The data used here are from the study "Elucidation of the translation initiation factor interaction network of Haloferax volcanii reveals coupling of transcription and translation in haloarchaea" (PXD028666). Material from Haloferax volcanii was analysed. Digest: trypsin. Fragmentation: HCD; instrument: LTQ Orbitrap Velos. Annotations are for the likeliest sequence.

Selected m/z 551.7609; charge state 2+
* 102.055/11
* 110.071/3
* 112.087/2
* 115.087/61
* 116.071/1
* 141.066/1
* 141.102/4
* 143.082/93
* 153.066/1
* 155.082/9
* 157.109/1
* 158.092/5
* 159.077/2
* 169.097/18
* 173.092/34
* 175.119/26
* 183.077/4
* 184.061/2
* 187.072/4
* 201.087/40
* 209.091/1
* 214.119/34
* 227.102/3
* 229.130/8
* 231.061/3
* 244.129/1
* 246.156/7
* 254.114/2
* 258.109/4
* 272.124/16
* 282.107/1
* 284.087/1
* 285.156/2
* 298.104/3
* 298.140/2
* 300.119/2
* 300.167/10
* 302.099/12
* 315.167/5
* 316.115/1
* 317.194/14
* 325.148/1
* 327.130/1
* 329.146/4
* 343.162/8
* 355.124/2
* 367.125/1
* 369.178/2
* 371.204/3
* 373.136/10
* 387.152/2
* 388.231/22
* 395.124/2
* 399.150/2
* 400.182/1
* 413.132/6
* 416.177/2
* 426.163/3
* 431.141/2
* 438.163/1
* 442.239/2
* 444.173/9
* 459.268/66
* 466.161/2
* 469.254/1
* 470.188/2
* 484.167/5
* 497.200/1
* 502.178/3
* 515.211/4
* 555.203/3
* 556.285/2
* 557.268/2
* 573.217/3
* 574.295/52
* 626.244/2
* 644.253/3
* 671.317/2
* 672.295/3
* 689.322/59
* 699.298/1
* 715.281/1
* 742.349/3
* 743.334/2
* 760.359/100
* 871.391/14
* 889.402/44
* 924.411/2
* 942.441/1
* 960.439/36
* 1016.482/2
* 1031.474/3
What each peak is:
102.055: E immonium
112.087: R-17 immonium
115.087: a2
143.082: b2
157.109: y1-18
158.092: y1-17
159.077: internal-AD-28
173.092: internal-AE-28
175.119: y1
183.077: internal-AE-18
187.072: internal-AD
201.087: internal-AE
214.119: b3
229.130: y2-17
231.061: internal-DD
246.156: y2
254.114: internal-AAE-18
258.109: internal-DAA
272.124: internal-AAE
285.156: internal-AAAA
298.104: internal-EAD-18
300.167: y3-17
302.099: internal-ADD
315.167: a4
316.115: internal-EAD
317.194: y3
325.148: b4-18
329.146: internal-DAAA
343.162: b4
371.204: y4-17
373.136: internal-ADDA
387.152: internal-AEAD
388.231: y4
431.141: internal-EADD
442.239: y5-17
459.268: y5
556.285: y6-18
557.268: y6-17
574.295: y6
626.244: b7-18
644.253: b7
671.317: y7-18
672.295: y7-17
689.322: y7
742.349: y8-18
743.334: y8-17
760.359: y8
871.391: y9-18
889.402: y9
960.439: y10
1031.474: y11
Top hit: AAAEADDAAAAR (prob. 0.99)
Precursor mass error: +2.0 ppm
Neutral mass: 1101.507 Da